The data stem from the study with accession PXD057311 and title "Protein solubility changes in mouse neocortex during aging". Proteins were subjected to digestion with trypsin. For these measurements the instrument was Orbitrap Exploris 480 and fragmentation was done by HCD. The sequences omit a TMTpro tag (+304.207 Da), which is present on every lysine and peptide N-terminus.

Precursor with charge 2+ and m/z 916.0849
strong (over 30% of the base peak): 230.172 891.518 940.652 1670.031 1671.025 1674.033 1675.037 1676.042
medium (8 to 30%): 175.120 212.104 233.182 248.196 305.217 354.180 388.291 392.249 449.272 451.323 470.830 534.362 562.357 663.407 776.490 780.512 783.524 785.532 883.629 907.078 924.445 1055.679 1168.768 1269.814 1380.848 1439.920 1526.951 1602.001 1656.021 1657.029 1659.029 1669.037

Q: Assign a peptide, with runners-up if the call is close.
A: SGITLDGKK, very strong, 99%

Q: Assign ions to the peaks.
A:
cleaved tag: 305.217
b1: 392.249
b2: 449.272
y1: 451.323
a3: 534.362
b3: 562.357
b4: 663.407
b5: 776.490
y2: 883.629
b6: 891.518
prec-H2O++: 907.078
y3: 940.652
y4: 1055.679
y5: 1168.768
y6: 1269.814
b8: 1380.848
y8: 1439.920